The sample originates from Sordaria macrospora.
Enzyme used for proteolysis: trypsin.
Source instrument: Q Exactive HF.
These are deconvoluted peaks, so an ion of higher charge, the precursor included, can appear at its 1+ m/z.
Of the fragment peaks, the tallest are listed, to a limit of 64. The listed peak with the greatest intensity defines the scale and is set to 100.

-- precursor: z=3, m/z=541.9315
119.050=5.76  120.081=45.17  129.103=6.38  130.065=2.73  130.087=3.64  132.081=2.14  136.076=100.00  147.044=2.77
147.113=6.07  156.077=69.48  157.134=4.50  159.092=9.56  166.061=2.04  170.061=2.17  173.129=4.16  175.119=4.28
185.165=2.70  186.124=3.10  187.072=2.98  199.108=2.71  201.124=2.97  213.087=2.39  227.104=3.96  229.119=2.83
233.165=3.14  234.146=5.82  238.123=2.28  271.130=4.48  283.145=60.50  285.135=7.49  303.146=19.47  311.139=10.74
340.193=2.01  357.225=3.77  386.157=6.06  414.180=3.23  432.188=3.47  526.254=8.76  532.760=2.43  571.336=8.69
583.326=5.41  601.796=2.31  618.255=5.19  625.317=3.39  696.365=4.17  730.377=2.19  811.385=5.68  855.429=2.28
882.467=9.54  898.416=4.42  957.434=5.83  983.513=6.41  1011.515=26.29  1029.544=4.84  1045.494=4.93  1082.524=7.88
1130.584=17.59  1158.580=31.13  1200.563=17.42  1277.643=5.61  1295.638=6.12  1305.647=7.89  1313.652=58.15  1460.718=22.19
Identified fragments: 156.08: y1 +H | 303.15: y2 +F | 432.19: y3 +E | 618.26: y5 +GE | 957.43: y8 +PEI | 1200.56: y10 +SR | 1313.65: y11 +L | 1460.72: y12 +F | 311.14: b2 +YF | 285.14: y2-H2O | 414.18: y3-H2O | 1295.64: y11-H2O | 283.15: a2 | 173.13: internal LS-CO | 187.07: internal GE | 199.11: internal PE-CO | 201.12: internal LS | 227.10: internal PE | 357.23: internal LSR | 526.25: internal PEIGE | 120.08: F immonium | 136.08: Y immonium
Best candidate: YFLSRPEIGEEFH
Match confidence: 0.99
Precursor mass error: -0.1 ppm | Share of listed intensity explained: 65% | Species: Sordaria macrospora | Measured neutral mass: 1622.773 Da